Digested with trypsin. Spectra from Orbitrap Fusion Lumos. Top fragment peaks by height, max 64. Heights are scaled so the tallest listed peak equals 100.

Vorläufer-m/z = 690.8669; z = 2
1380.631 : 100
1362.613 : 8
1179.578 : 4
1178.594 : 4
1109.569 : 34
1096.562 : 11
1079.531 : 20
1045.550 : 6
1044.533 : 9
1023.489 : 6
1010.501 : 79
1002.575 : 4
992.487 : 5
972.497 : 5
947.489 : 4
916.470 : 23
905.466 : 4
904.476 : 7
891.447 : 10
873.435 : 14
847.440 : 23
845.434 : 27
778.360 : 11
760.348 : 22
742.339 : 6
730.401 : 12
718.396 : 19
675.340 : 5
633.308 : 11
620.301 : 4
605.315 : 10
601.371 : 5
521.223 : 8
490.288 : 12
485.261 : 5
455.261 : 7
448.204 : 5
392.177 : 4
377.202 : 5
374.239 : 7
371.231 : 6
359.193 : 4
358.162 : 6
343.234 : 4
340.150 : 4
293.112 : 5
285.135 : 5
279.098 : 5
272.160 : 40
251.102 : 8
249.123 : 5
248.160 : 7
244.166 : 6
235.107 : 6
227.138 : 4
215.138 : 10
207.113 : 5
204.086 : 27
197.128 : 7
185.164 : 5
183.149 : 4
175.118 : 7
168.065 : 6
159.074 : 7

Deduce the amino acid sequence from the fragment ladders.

Precursor m/z 690.8669, charge 2+, neutral mass 1379.719 Da.

Take water plus a proton (19.018) as the start and read the y series from the C-terminus:
y2 248.160: +229.142 = perhaps K + T (order unknown)
y3 377.202: +129.042 = E
y4 490.288: +113.086 = L/I
y5 605.315: +115.027 = D
y6 718.396: +113.081 = L/I
y7 847.440: +129.044 = E
y8 1010.501: +163.061 = Y
y9 1109.569: +99.068 = V
Gap from the last y ion to MH+: 271.16 = an unassigned stretch

b ions read from the N-terminal end; the starting point is a proton (1.007):
b2 159.074: +158.067 = perhaps A + S, or G + T (order unknown)
b3 272.160: +113.086 = L/I
b4 371.231: +99.071 = V
b ion 891.447: +520.216 = an unassigned stretch

Reading, N- to C-terminus: (158.067 Da)LVYELDLE(229.142 Da) (unresolved stretches are given as masses). Leu and Ile weigh the same, so both are written L.

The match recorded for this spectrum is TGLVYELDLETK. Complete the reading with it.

TG weighs 158.069, for the gap of 158.067.
TK weighs 229.143, for the gap of 229.142.
The peptide's calculated mass is 1379.718 Da.

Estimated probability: 0.99
Matched peaks: 1010.501 = y8, 272.160 = b3, 1109.569 = y9, 847.440 = y7, 718.396 = y6, 873.435 = b8-18, 490.288 = y4, 605.315 = y5, 891.447 = b8, 521.223 = YELD internal, 248.160 = y2, 159.074 = b2, 244.166 = a3, 371.231 = b4, 358.162 = ELD internal, 992.487 = y8-18, 377.202 = y3, 343.234 = a4, 359.193 = y3-18, 340.150 = ELD-18 internal
Likely co-fragmented peptide: ELEDKYIVYADENLNLK, 3+, precursor 690.35. Ions: 374.239 = y3, 778.360 = b6, 845.434 = y7, 916.470 = y8, 1079.531 = y9